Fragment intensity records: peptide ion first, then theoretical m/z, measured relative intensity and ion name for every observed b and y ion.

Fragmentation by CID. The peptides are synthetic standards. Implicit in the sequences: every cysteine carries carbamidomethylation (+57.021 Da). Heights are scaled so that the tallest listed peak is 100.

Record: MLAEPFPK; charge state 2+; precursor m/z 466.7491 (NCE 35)
244.166=3.0 (y2)
245.132=29.0 (b2)
316.169=5.0 (b3)
401.229=2.0 (y7++)
445.212=8.0 (b4)
488.287=13.0 (y4)
617.329=8.0 (y5)
688.366=100.0 (y6)
689.333=27.0 (b6)
801.451=13.0 (y7)

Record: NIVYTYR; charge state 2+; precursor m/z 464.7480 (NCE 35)
228.134=29.0 (b2)
327.203=19.0 (b3)
338.182=1.0 (y2)
407.727=2.0 (y6++)
439.230=3.0 (y3)
490.266=2.0 (b4)
602.293=35.0 (y4)
701.362=100.0 (y5)

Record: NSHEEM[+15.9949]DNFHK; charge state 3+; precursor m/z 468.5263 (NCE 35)
147.113=5.1 (y1)
202.082=7.7 (b2)
234.596=7.7 (b4++)
273.145=23.1 (y4++)
284.172=5.1 (y2)
330.659=2.6 (y5++)
339.141=5.1 (b3)
372.634=5.1 (b6++)
404.176=15.4 (y6++)
430.148=12.8 (b7++)
431.240=38.5 (y3)
487.169=2.6 (b8++)
533.219=15.4 (y8++)
545.283=12.8 (y4)
560.704=5.1 (b9++)
597.226=12.8 (b5)
601.748=100.0 (y9++)
629.233=20.5 (b10++)
645.264=28.2 (y10++)
660.310=12.8 (y5)
859.289=7.7 (b7)

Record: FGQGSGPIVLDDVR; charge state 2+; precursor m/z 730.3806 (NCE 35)
274.187=17.0 (y2)
333.156=10.0 (b3)
389.214=17.0 (y3)
390.177=6.0 (b4)
415.243=1.0 (y7++)
477.209=10.0 (b5)
504.241=41.0 (y4)
534.231=7.0 (b6)
564.306=3.0 (y11++)
617.325=100.0 (y5)
628.336=31.0 (y12++)
631.283=2.0 (b7)
656.846=14.0 (y13++)
716.394=59.0 (y6)
744.367=7.0 (b8)
829.478=4.0 (y7)
843.436=22.0 (b9)
926.531=83.0 (y8)
956.520=16.0 (b10)
983.552=89.0 (y9)
1070.584=34.0 (y10)
1071.547=25.0 (b11)
1127.605=61.0 (y11)
1186.574=13.0 (b12)
1285.642=6.0 (b13)
1312.686=2.0 (y13)

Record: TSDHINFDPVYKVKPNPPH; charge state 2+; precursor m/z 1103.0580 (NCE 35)
350.182=10.0 (y3)
441.173=4.0 (b4)
464.225=1.0 (y4)
554.257=12.0 (b5)
561.278=12.0 (y5)
668.300=6.0 (b6)
689.373=12.0 (y6)
788.441=5.0 (y7)
815.368=8.0 (b7)
826.433=2.0 (y14++)
882.975=6.0 (y15++)
916.536=9.0 (y8)
928.471=4.0 (b16++)
930.395=72.0 (b8)
951.505=44.0 (y16++)
976.997=5.0 (b17++)
1009.018=6.0 (y17++)
1025.523=7.0 (b18++)
1052.534=1.0 (y18++)
1079.600=8.0 (y9)
1126.516=6.0 (b10)
1178.668=1.0 (y10)
1275.721=100.0 (y11)
1289.580=6.0 (b11)
1390.748=15.0 (y12)
1417.675=5.0 (b12)
1516.743=5.0 (b13)
1537.816=6.0 (y13)
1644.838=22.0 (b14)
1651.859=13.0 (y14)
1764.943=2.0 (y15)
1855.934=14.0 (b16)

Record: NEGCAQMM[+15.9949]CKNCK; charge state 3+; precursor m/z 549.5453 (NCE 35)
244.093=7.0 (b2)
428.677=2.0 (y6++)
461.145=1.0 (b4)
494.198=5.0 (y7++)
532.182=6.0 (b5)
558.227=3.0 (y8++)
593.745=7.0 (y9++)
670.746=4.0 (b11++)
673.761=10.0 (y10++)
702.271=100.0 (y11++)
750.761=2.0 (b12++)
766.793=4.0 (y12++)

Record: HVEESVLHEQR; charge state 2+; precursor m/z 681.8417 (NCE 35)
237.135=22.0 (b2)
303.178=17.0 (y2)
366.177=3.0 (b3)
397.706=2.0 (b7++)
432.220=11.0 (y3)
495.220=9.0 (b4)
499.257=1.0 (y8++)
530.757=1.0 (b9++)
563.778=3.0 (y9++)
569.279=30.0 (y4)
582.252=9.0 (b5)
594.786=2.0 (b10++)
613.312=30.0 (y10++)
781.432=10.0 (y6)
794.404=18.0 (b7)
868.464=22.0 (y7)
931.463=10.0 (b8)
997.506=26.0 (y8)
1060.506=19.0 (b9)
1126.549=100.0 (y9)
1188.564=6.0 (b10)
1225.617=9.0 (y10)

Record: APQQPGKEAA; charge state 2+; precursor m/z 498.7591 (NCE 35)
161.092=4.0 (y2)
169.097=2.0 (b2)
238.129=2.0 (y5++)
286.656=6.0 (y6++)
290.135=3.0 (y3)
297.156=5.0 (b3)
354.195=11.0 (b7++)
414.714=7.0 (y8++)
418.230=1.0 (y4)
418.717=20.0 (b8++)
425.214=56.0 (b4)
454.235=90.0 (b9++)
463.241=56.0 (y9++)
475.251=13.0 (y5)
522.267=4.0 (b5)
572.304=100.0 (y6)
579.289=11.0 (b6)
700.362=18.0 (y7)
707.383=7.0 (b7)
828.421=3.0 (y8)
836.426=5.0 (b8)

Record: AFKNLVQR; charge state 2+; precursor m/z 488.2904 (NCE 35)
175.119=7.0 (y1)
219.113=4.0 (b2)
303.178=11.0 (y2)
347.208=3.0 (b3)
379.238=76.0 (y6++)
401.235=2.0 (b7++)
402.246=27.0 (y3)
452.772=27.0 (y7++)
461.251=10.0 (b4)
515.330=26.0 (y4)
574.335=8.0 (b5)
629.373=100.0 (y5)
673.403=5.0 (b6)
757.468=26.0 (y6)
801.462=3.0 (b7)

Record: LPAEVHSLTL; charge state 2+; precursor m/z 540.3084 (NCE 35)
211.144=7.0 (b2)
233.150=20.0 (y2)
282.181=3.0 (b3)
324.179=3.0 (b6++)
367.695=6.0 (b7++)
411.224=13.0 (b4)
424.237=12.0 (b8++)
433.266=5.0 (y4)
435.240=2.0 (y8++)
474.761=100.0 (b9++)
483.766=100.0 (y9++)
510.292=25.0 (b5)
570.325=8.0 (y5)
647.351=14.0 (b6)
669.393=4.0 (y6)
734.383=8.0 (b7)
798.436=5.0 (y7)
847.467=27.0 (b8)
869.473=16.0 (y8)
948.515=14.0 (b9)
966.525=9.0 (y9)

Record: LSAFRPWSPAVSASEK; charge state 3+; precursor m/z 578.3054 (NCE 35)
201.123=5.0 (b2)
394.711=32.0 (y8++)
419.229=1.0 (b4)
429.735=2.0 (b7++)
434.225=2.0 (y4)
438.227=5.0 (y9++)
473.251=14.0 (b8++)
521.257=10.0 (y5)
557.296=10.0 (b10++)
606.830=6.0 (b11++)
620.325=8.0 (y6)
650.346=3.0 (b12++)
657.844=7.0 (y12++)
672.383=3.0 (b6)
685.864=1.0 (b13++)
691.362=4.0 (y7)
731.378=20.0 (y13++)
766.896=100.0 (y14++)
788.415=14.0 (y8)
793.902=7.0 (b15++)
810.412=41.0 (y15++)
858.462=2.0 (b7)
875.447=1.0 (y9)
945.494=13.0 (b8)

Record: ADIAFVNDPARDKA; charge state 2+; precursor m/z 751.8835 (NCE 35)
300.155=6.0 (b3)
333.177=3.0 (y3)
371.193=6.0 (b4)
489.278=4.0 (y4)
493.257=2.0 (y9++)
518.261=11.0 (b5)
560.315=2.0 (y5)
566.791=13.0 (y10++)
585.799=1.0 (b11++)
602.309=9.0 (y11++)
617.329=12.0 (b6)
643.312=3.0 (b12++)
657.368=100.0 (y6)
658.852=43.0 (y12++)
707.360=16.0 (b13++)
716.365=18.0 (y13++)
731.372=3.0 (b7)
772.395=6.0 (y7)
846.399=23.0 (b8)
886.438=21.0 (y8)
985.506=18.0 (y9)
1132.575=11.0 (y10)
1170.590=5.0 (b11)
1203.612=4.0 (y11)
1285.617=6.0 (b12)